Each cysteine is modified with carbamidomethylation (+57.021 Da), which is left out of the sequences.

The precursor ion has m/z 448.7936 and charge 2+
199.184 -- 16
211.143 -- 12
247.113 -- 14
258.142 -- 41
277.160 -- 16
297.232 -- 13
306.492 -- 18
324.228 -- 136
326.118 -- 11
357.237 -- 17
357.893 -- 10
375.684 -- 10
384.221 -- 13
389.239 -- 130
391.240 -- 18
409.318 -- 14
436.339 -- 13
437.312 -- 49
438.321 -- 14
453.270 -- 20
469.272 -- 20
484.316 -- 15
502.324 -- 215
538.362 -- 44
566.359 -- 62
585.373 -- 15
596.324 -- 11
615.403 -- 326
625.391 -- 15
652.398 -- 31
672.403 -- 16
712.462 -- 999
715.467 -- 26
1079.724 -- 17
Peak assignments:
mz,ion
389.239,y3
502.324,y4
615.403,y5
712.462,y6
258.142,y2-H2O
484.316,y4-H2O
211.143,int IP
324.228,int IPL
437.312,int IPLL
566.359,int PLLLE
Peptide call: AIPLLLEK
Conf.: 99%
PTMs: none; Theoretical neutral mass: 895.5743 Da; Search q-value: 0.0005

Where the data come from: Species sampled: Flavobacterium johnsoniae. The peptides come from proteins digested with trypsin. Tandem mass spectra were obtained on timsTOF Pro.